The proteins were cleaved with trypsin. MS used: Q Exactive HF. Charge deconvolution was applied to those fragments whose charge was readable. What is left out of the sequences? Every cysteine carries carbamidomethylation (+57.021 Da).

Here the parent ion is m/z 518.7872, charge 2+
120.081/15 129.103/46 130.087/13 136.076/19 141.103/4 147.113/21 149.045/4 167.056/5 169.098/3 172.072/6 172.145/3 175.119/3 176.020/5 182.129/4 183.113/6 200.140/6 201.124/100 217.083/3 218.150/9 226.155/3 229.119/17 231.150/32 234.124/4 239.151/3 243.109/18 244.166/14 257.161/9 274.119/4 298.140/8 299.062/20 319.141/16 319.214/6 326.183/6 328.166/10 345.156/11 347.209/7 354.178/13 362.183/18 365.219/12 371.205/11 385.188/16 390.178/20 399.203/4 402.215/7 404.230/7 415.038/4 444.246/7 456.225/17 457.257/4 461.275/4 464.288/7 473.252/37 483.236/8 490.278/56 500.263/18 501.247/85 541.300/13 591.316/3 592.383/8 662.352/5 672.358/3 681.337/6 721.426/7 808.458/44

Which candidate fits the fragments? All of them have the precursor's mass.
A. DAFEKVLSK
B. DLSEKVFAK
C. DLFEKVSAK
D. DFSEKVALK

B
Counting the matched b and y ions gives 3 for A, 10 for B, 5 for C and 2 for D.

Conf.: 99%
Peak annotations: 201.124 [a2], 129.103 [y1-18], 808.458 [y7], 147.113 [y1], 229.119 [b2], 120.081 [imm F], 130.087 [y1-17], 365.219 [y3], 328.166 [b6-17^2+], 218.150 [y2], 298.140 [b3-18], 592.383 [y5], 347.209 [y3-18], 721.426 [y6], 464.288 [y4], 444.246 [int(SEKV)], 200.140 [y2-18], 461.275 [y8^2+], 672.358 [b6]